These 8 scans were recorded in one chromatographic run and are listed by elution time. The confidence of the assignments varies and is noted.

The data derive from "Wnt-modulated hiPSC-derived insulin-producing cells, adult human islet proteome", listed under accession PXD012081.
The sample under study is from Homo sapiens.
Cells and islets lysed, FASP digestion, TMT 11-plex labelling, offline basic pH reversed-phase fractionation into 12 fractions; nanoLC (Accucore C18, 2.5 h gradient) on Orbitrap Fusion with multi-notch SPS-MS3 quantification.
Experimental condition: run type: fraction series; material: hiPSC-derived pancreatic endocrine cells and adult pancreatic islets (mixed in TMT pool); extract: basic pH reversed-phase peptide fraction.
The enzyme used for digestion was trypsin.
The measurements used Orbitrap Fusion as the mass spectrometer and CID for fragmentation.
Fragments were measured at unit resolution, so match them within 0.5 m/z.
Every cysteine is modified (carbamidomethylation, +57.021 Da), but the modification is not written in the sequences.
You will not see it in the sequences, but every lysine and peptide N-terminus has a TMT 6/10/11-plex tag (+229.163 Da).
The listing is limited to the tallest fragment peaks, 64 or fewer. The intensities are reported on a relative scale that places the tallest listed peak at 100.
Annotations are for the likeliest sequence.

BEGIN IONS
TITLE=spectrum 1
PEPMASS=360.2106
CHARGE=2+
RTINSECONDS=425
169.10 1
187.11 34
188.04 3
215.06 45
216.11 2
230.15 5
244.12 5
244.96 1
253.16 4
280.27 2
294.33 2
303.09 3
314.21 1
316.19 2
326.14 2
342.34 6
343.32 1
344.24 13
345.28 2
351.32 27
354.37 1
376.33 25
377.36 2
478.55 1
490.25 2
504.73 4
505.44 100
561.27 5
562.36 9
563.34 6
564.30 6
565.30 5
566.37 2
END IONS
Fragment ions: -
Candidate peptides: unknown
Observed mass: 718.407 Da

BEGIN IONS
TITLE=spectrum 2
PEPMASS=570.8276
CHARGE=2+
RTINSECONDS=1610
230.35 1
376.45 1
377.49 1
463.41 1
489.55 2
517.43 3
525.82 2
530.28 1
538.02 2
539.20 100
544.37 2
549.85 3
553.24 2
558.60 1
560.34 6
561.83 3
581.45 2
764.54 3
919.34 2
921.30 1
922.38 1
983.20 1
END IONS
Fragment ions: -
Candidate peptides: no reliable match
Observed mass: 1139.641 Da

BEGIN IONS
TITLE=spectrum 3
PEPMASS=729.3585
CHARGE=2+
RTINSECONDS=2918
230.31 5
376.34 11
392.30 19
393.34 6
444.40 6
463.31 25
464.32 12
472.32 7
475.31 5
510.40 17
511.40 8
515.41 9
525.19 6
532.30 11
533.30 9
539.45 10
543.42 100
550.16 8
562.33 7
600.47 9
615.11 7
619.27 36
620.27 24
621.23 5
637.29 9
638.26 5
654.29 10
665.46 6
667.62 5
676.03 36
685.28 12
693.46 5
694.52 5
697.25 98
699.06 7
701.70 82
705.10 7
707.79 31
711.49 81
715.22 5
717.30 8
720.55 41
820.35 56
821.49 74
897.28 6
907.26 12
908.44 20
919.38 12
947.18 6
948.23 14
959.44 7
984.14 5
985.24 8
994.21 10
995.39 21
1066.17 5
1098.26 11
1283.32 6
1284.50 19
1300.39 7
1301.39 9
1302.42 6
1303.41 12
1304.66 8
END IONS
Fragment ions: -
Candidate peptides: no reliable match
Observed mass: 1456.702 Da

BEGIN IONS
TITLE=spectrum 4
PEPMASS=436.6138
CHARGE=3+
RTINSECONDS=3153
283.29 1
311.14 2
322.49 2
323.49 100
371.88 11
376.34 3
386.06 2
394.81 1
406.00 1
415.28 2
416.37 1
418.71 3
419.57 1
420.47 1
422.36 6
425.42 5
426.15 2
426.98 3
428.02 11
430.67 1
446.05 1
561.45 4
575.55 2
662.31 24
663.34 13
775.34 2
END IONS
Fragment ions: -
Candidate peptides: no reliable match
Observed mass: 1306.820 Da

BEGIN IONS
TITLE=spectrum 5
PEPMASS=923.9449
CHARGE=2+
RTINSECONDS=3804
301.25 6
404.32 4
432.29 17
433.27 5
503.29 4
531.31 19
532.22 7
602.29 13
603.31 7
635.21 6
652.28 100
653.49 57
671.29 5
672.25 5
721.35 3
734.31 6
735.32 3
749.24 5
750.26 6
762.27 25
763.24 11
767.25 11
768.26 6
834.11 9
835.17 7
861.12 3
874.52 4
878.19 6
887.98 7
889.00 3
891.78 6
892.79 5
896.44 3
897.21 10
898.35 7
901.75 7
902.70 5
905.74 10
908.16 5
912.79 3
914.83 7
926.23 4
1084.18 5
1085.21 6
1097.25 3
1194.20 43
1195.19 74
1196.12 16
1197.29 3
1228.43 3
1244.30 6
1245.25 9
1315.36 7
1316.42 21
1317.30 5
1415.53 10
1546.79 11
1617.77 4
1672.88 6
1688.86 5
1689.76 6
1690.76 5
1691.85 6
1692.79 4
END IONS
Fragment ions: -
Candidate peptides: no reliable match
Observed mass: 1845.875 Da

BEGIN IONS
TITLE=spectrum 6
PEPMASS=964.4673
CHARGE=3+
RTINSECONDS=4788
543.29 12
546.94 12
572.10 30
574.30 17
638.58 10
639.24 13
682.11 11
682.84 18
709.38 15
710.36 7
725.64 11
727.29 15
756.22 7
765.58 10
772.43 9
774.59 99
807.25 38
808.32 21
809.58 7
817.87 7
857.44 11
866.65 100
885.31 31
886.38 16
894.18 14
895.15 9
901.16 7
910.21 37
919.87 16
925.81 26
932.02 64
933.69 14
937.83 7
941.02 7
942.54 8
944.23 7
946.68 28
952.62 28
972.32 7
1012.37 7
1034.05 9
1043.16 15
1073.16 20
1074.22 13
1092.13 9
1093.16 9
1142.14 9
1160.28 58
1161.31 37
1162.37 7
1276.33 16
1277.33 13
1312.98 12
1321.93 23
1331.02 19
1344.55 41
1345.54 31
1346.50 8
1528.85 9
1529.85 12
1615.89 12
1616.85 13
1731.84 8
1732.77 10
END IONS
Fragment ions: -
Candidate peptides: no reliable match
Observed mass: 2890.380 Da

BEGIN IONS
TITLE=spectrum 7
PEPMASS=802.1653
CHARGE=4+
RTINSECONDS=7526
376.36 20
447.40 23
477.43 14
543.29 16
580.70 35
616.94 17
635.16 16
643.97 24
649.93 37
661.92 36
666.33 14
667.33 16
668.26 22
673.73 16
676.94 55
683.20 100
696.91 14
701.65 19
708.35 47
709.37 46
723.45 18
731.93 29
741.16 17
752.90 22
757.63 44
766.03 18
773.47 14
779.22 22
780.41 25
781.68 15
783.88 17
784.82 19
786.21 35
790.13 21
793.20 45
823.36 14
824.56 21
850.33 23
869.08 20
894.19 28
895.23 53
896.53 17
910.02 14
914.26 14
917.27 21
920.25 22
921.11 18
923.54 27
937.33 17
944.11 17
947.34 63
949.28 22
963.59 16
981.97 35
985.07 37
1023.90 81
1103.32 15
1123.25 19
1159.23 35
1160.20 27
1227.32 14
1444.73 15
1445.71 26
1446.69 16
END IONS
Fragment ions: -
Candidate peptides: unassigned
Observed mass: 3204.632 Da

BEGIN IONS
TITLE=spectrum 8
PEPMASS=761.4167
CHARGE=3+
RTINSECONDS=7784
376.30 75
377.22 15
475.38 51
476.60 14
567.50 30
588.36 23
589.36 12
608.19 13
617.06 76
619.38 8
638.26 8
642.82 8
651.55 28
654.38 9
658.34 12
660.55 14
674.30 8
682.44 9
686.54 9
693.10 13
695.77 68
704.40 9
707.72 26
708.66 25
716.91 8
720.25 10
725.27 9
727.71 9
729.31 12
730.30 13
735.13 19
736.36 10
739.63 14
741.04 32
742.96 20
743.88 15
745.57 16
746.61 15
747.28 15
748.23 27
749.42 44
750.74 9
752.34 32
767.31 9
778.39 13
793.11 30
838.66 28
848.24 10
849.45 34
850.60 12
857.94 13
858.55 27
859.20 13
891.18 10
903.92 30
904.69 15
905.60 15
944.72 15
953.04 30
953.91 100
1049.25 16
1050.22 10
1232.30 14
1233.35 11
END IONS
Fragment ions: -
Candidate peptides: not identified
Observed mass: 2281.228 Da